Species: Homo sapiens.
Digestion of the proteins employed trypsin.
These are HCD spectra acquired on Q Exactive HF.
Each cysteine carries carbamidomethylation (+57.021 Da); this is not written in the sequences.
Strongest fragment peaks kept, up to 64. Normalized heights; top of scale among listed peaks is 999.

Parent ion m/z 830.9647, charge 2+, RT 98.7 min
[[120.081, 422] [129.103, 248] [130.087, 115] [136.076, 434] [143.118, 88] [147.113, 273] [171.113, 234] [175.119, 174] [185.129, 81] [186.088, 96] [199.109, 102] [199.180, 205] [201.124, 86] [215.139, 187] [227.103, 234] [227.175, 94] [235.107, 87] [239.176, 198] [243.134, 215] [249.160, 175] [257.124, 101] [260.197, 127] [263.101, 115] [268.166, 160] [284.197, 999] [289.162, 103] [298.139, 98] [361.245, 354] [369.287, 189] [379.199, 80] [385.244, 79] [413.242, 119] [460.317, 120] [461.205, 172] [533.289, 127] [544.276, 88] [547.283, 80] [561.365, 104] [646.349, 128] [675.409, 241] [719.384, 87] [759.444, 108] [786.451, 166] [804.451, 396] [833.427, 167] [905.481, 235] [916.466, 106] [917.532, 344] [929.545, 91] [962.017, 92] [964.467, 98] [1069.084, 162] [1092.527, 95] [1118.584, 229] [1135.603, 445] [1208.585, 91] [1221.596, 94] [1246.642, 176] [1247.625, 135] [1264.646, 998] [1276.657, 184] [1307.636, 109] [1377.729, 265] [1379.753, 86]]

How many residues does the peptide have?
14 amino acid residues.

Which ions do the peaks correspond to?
m/z 147.113: y1 +K
m/z 260.197: y2 +L
m/z 361.245: y3 +T
m/z 460.317: y4 +V
m/z 561.365: y5 +T
m/z 675.409: y6 +N
m/z 804.451: y7 +E
m/z 917.532: y8 +L
m/z 1135.603: y9 +W[Dioxidation]
m/z 1264.646: y10 +E
m/z 1377.729: y11 +I
m/z 171.113: b2 +LG
m/z 284.197: b3 +L
m/z 129.103: y1-H2O
m/z 130.087: y1-NH3
m/z 1118.584: y9-NH3
m/z 1246.642: y10-H2O
m/z 1247.625: y10-NH3
m/z 143.118: a2
m/z 199.180: internal-LI-CO
m/z 201.124: internal-TV
m/z 215.139: internal-TL
m/z 227.175: internal-LI
m/z 243.134: internal-IE
m/z 413.242: internal-GLIE
m/z 461.205: internal-IEW[Dioxidation]

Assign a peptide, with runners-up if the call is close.
LGLIEW[Dioxidation]LENTVTLK
Match confidence: highly likely

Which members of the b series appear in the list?
b2 and b3.